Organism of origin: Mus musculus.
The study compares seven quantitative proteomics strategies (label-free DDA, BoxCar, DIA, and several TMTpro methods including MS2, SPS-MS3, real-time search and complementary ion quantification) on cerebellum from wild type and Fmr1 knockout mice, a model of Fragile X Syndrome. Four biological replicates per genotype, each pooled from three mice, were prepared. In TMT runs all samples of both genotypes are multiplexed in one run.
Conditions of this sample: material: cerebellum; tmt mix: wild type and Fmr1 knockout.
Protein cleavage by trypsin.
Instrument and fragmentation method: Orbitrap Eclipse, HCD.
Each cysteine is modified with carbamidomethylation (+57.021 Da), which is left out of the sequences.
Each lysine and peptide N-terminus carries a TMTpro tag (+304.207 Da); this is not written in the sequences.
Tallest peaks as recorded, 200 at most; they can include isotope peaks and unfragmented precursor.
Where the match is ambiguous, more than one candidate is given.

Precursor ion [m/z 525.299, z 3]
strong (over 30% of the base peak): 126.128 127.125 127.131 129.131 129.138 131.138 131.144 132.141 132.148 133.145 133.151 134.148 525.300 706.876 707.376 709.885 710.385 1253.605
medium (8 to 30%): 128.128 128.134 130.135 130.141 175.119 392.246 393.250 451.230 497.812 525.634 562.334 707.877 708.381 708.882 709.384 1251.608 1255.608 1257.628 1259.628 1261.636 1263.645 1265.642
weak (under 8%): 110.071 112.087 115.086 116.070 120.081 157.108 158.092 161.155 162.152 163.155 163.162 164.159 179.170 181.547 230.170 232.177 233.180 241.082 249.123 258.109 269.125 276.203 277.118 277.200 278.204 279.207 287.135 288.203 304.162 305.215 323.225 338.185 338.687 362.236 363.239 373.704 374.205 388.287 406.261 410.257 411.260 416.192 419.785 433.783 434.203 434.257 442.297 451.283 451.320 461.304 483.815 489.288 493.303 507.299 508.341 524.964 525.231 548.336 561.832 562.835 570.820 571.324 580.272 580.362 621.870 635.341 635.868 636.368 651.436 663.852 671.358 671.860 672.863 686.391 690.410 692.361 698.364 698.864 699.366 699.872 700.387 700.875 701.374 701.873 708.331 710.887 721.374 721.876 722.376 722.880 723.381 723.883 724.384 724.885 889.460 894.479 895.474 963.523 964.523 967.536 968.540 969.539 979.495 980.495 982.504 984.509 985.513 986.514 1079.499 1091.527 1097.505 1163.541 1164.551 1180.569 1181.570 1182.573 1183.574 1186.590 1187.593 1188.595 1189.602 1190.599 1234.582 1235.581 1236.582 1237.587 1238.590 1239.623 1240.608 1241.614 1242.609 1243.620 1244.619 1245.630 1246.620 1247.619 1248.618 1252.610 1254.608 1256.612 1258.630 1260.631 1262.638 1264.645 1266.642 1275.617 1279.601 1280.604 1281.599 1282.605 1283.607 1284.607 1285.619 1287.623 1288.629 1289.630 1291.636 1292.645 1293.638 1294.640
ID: EKQEFER 99%
Modifications: only the fixed ones
Elemental formula: C57[13C]14H114N14[15N]4O21
Matched intensity: 52%
Bond coverage: 6 of 6
Organism: Mus musculus
Order not shown by the fragments: none
Assignments:
Imm-R-NH3	112.087
Imm-F	120.081
reporter ion	126.128
reporter ion	127.125
reporter ion	127.131
reporter ion	128.128
reporter ion	128.134
reporter ion	129.131
reporter ion	129.138
reporter ion	130.135
reporter ion	130.141
reporter ion	131.138
reporter ion	131.144
reporter ion	132.141
reporter ion	132.148
reporter ion	133.145
reporter ion	133.151
reporter ion	134.148
y1-H2O	157.108
y1-NH3	158.092
y1	175.119
y2-NH3	287.135
y2	304.162
cleaved tag	305.215
a1	406.261
b2++	433.783
y3-NH3	434.203
b1	434.257
y3	451.230
b3++	497.812
p+++	525.300
p+++ isotope	525.634
b4++	562.334
b4++ isotope	562.835
y6++	570.820
y6++ isotope	571.324
y4	580.272
b5++	635.868
b5++ isotope	636.368
b6++	700.387
y5	708.331